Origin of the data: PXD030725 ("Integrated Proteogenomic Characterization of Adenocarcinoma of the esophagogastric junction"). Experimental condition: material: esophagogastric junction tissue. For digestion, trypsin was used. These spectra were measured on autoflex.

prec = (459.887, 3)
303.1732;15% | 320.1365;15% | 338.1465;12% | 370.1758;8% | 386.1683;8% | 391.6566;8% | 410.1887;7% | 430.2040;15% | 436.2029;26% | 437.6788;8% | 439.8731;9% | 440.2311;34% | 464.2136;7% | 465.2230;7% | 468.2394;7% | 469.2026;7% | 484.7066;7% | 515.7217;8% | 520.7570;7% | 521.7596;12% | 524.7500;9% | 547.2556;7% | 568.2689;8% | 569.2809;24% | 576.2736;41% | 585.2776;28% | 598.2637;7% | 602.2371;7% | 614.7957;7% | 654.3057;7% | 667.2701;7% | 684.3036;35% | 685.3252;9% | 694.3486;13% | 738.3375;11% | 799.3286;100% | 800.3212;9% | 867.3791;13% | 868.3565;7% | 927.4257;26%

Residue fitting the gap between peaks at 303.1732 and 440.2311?
That is a gap of 137.0579, so it matches histidine (H) (residue mass 137.0589).

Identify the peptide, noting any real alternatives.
{"AHELKDDEHQR": "99%"}

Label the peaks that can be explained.
303.1732 = y2 | 320.1365 = b3-H2O | 338.1465 = b3 | 391.6566 = y6-NH3++ | 440.2311 = y3 | 464.2136 = y7++ | 520.7570 = y8++ | 569.2809 = y4 | 576.2736 = y9-H2O++ | 585.2776 = y9++ | 667.2701 = y5-NH3 | 684.3036 = y5 | 694.3486 = b6 | 799.3286 = y6 | 927.4257 = y7

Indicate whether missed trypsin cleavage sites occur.
Missed cleavages: 1; C-terminal to K5.

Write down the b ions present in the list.
b3 and b6.